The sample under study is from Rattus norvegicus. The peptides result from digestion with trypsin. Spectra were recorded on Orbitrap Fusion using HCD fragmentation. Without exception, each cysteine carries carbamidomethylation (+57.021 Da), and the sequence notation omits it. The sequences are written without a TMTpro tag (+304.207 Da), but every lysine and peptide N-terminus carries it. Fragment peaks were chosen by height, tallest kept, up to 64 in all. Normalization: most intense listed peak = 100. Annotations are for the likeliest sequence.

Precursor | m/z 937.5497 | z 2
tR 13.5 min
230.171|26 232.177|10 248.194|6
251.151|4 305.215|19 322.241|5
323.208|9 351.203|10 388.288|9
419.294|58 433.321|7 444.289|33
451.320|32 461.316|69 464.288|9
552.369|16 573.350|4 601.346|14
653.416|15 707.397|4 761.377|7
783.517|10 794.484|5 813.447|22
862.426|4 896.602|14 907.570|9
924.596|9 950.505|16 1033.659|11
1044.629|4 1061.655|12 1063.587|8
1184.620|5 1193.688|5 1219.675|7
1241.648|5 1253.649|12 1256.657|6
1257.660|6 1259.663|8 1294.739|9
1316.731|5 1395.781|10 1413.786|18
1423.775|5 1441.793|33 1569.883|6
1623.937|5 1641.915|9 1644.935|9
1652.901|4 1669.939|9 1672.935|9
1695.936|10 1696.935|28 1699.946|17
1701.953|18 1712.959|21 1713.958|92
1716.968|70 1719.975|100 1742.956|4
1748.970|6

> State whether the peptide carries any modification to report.
No.

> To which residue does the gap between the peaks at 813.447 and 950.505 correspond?
Subtraction gives 137.058, which matches the residue mass of histidine (H) (137.059).

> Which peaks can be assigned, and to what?
461.316 (b1), 451.320 (y1), 813.447 (y4), 305.215 (cleaved tag), 1413.786 (y10), 950.505 (y5), 552.369 (y2), 653.416 (y3), 896.602 (a6), 601.346 (int PPGVLH), 1061.655 (b7), 1033.659 (a7), 1395.781 (y10-H2O), 351.203 (int PPGV), 464.288 (int PPGVL), 907.570 (b6-NH3), 924.596 (b6), 1063.587 (y6), 1219.675 (y8), 433.321 (a1), 1316.731 (y9), 1423.775 (b10), 794.484 (b5-NH3), 1044.629 (b7-NH3), 707.397 (y10++)

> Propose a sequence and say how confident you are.
RPPGVLHCTTK
Chance of being right: 99%